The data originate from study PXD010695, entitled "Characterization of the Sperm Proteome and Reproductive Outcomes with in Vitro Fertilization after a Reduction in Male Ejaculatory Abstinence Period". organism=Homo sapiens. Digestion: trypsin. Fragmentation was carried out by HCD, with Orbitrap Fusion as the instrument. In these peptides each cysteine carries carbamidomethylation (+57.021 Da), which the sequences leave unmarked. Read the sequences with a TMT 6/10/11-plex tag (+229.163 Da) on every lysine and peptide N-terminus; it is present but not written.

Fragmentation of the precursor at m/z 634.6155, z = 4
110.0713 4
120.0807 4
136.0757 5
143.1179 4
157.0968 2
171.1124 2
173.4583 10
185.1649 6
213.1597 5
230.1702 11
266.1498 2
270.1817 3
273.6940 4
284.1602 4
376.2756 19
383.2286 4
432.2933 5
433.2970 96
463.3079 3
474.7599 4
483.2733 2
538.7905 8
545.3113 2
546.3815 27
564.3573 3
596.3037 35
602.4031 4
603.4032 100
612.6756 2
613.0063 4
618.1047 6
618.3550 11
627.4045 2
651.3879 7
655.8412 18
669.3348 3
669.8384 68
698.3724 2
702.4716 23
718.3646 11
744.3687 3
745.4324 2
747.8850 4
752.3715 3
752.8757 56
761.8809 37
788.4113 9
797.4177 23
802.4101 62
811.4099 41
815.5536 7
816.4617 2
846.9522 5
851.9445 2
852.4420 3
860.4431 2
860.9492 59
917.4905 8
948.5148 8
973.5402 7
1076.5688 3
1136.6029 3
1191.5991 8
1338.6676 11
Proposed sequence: TFYGLHQDFPSVVLVGLGK 99%
Mods: only the fixed ones | Chemical formula: C115[13C]8H189N25[15N]2O30 | Calculated monoisotopic mass: 2534.4303 Da | Precursor error: +1.0 ppm | Explained intensity: 84% | Bond coverage: 14 of 18 | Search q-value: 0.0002 | Protein match: Cytosol aminopeptidase (LAP3, P28838) | Position in protein: 85-103 | Protein's organism: Homo sapiens | Order taken from the database: T1-G4, L5-H6
Assignments: 110.0713 is H immonium; 120.0807 is F immonium; 136.0757 is Y immonium; 143.1179 is int. GL-CO; 157.0968 is int. VG; 171.1124 is int. GL; 185.1649 is int. VL-CO; 213.1597 is int. VL; 230.1702 is whole tag; 266.1498 is int. PSV-H2O; 270.1817 is int. LVG; 273.6940 is y3++; 284.1602 is int. PSV; 376.2756 is y1; 383.2286 is int. PSVV; 433.2970 is y2; 474.7599 is b6++; 538.7905 is b7++; 546.3815 is y3; 596.3037 is b8++; 603.4032 is y4; 669.8384 is b9++; 698.3724 is b4; 702.4716 is y5; 718.3646 is b10++; 752.8757 is b11-H2O++; 761.8809 is b11++; 802.4101 is b12-H2O++; 811.4099 is b12++; 815.5536 is y6; 851.9445 is b13-H2O++; 852.4420 is b13-NH3++; 860.9492 is b13++; 917.4905 is b14++; 948.5148 is b6; 1076.5688 is b7; 1191.5991 is b8; 1338.6676 is b9